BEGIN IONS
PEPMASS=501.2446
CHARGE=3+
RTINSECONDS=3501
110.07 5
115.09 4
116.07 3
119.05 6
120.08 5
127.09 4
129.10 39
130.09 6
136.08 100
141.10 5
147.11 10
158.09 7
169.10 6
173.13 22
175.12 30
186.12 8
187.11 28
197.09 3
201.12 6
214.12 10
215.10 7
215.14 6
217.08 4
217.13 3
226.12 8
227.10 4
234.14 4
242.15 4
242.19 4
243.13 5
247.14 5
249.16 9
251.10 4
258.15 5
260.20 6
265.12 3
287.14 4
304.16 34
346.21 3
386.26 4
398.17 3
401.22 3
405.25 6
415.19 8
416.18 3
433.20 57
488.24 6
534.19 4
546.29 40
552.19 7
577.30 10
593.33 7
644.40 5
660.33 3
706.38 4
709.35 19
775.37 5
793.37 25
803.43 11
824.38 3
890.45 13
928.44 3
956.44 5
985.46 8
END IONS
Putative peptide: KLYGDTDYLEER, 99%
Modifications: none | Error: +1.6 ppm | Cleavages seen: 9 of 11 | Protein: CTP synthase 1 (Ctps1, P70698) | Protein positions: 466-477 | Measured neutral mass: 1500.712 Da | Order not fixed by the main ion series: K1-L2, G4-D5
Ion assignments: {"136.08": "immonium Y", "158.09": "y1-17", "175.12": "y1", "215.14": "internal-LE-28", "217.08": "internal-DT", "242.19": "b2", "243.13": "internal-LE", "287.14": "y2-17", "304.16": "y2", "405.25": "b3", "415.19": "y3-18", "416.18": "y3-17", "433.20": "y3", "546.29": "y4", "577.30": "b5", "660.33": "b6-18", "709.35": "y5", "775.37": "b7-18", "793.37": "b7", "824.38": "y6", "928.44": "a8", "956.44": "b8"}

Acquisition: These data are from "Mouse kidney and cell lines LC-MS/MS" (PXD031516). The specimen is from Mus musculus. Proteolytic enzyme: trypsin. Spectra were acquired by HCD fragmentation.